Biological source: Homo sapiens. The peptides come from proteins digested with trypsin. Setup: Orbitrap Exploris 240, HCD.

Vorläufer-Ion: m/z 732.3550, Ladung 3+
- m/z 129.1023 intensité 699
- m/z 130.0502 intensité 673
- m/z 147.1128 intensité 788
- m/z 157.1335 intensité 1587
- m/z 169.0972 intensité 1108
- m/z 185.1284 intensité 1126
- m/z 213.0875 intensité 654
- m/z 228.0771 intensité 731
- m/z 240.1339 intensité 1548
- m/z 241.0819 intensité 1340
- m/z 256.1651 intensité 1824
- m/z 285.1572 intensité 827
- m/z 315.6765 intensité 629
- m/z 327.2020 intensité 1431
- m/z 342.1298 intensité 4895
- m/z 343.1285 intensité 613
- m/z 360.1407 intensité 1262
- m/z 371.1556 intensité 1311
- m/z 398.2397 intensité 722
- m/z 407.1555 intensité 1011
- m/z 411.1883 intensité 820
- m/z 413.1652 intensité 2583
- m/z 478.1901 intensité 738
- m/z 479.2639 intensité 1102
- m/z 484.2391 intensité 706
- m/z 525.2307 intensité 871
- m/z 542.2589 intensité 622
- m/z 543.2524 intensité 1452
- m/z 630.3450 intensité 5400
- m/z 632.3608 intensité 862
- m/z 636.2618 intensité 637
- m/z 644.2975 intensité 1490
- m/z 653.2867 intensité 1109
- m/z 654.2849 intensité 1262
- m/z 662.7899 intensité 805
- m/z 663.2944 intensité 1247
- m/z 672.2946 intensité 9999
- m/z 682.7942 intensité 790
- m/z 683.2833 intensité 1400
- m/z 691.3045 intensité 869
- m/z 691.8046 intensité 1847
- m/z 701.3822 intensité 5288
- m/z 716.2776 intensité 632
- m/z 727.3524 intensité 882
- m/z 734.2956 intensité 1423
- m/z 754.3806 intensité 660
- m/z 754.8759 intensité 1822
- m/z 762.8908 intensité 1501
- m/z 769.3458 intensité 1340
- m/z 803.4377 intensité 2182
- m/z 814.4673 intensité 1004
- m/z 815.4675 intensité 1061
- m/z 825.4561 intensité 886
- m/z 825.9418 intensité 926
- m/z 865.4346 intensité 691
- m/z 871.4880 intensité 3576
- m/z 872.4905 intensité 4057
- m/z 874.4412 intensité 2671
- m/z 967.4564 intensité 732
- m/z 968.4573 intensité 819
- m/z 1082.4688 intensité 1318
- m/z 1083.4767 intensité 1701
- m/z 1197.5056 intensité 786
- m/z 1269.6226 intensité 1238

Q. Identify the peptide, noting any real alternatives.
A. RQEEEPPTDNQGIAPSGEIK - near certain

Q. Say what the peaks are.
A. 147.1128 y1 | 630.3450 y6 | 315.6765 y6(2+) | 701.3822 y7 | 814.4673 y8 | 871.4880 y9 | 543.2524 b4 | 672.2946 b5 | 769.3458 b6 | 967.4564 b8 | 1082.4688 b9 | 662.7899 b11(2+) | 691.3045 b12(2+) | 129.1023 y1-H2O | 654.2849 b5-H2O | 682.7942 b12-NH3(2+) | 644.2975 a5 | 371.1556 internal-PSGE | 411.1883 internal-PPTD | 484.2391 internal-PSGEI | 525.2307 internal-PPTDN | 653.2867 internal-PPTDNQ | 663.2944 b11(2+) M+1 | 968.4573 b8 M+1 | 1083.4767 b9 M+1

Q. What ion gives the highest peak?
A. The peak at m/z 672.2946 belongs to b5, i.e. the first 5 residues (RQEEE), charge 1+.

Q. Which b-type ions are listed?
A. b4, b5, b6, b8, b9, b11 and b12.

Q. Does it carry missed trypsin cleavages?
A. Uncut after R1; total 1.